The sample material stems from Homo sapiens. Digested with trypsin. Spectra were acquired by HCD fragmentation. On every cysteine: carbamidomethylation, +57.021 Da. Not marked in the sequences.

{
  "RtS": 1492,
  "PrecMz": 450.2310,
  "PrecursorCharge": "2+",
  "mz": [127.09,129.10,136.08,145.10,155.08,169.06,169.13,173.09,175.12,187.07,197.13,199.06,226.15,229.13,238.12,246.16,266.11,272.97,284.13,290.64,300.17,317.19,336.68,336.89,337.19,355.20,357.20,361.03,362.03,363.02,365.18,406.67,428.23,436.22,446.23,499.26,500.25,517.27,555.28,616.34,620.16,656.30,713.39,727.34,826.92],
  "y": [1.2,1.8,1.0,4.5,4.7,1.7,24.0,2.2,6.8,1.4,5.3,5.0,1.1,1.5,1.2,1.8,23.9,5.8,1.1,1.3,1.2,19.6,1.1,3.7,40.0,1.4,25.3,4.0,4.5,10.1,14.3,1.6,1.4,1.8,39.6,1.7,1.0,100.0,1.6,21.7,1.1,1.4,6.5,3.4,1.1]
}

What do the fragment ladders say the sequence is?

A neutral mass of 898.447 Da follows from the precursor at m/z 450.2310 with charge 2+.

Starting from water plus a proton (19.018), the y series reads from the C-terminus:
y1 175.12: +156.10 = R
y2 246.16: +71.04 = A
y3 317.19: +71.03 = A
y4 446.23: +129.04 = E
y5 517.27: +71.04 = A
y6 616.34: +99.07 = V
y7 713.39: +97.05 = P
Delta mass, final y ion to intact peptide (MH+): 186.06 = possibly W, or A + D, or E + G

The b ladder begins at 1.007 (a proton) and is read from the N-terminus:
b ion 187.07: +186.06 = possibly W, or A + D, or E + G
b ion 284.13: +97.06 = P

Reading, N- to C-terminus: [186.06 Da]PVAEAAR (unresolved stretches are given as masses).

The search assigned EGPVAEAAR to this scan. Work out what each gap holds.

186.06 Da is EG, whose residues add up to 186.064.
The whole peptide comes to 898.451 Da, against 898.447 measured.

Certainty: confident, 99%
Labelled peaks:
mz,ion
127.09,int(GP-CO)
155.08,int(GP)
169.06,b2-H2O
169.13,int(PV-CO)
175.12,y1
187.07,b2
197.13,int(PV)
229.13,y2-NH3
246.16,y2
266.11,b3-H2O
284.13,b3
300.17,y3-NH3
317.19,y3
357.20,y7++
365.18,b4-H2O
428.23,y4-H2O
436.22,b5-H2O
446.23,y4
499.26,y5-H2O
500.25,y5-NH3
517.27,y5
616.34,y6
713.39,y7